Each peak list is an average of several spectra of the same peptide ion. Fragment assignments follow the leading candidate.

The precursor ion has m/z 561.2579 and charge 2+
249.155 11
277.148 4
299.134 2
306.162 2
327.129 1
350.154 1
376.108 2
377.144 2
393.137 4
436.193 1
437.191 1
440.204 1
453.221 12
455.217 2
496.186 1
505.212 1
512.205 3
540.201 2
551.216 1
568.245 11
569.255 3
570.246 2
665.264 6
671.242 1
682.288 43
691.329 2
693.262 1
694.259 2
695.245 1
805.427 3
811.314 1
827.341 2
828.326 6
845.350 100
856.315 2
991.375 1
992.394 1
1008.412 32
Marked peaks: 249.155 = a2; 277.148 = b2; 299.134 = int(YY-28); 327.129 = int(YY); 377.144 = int(NDF); 393.137 = int(YND); 436.193 = y3-17; 440.204 = b3; 453.221 = y3; 496.186 = y7-17^2+; 540.201 = int(YNDF); 551.216 = y4-17; 568.245 = y4; 569.255 = y4 M+1; 665.264 = y5-17; 682.288 = y5; 827.341 = y6-18; 828.326 = y6-17; 845.350 = y6; 991.375 = y7-17; 992.394 = y7-17 M+1; 1008.412 = y7
Candidates:
#1 LYYNDFMR, probability 99%
Elemental formula: C52H72N12O14S
Monoisotopic mass: 1120.5012 Da
Share of listed intensity explained: 90%
Backbone bonds with an ion: 5 of 7

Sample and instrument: Sample organism: Zea mays. Which fragmentation method? CID.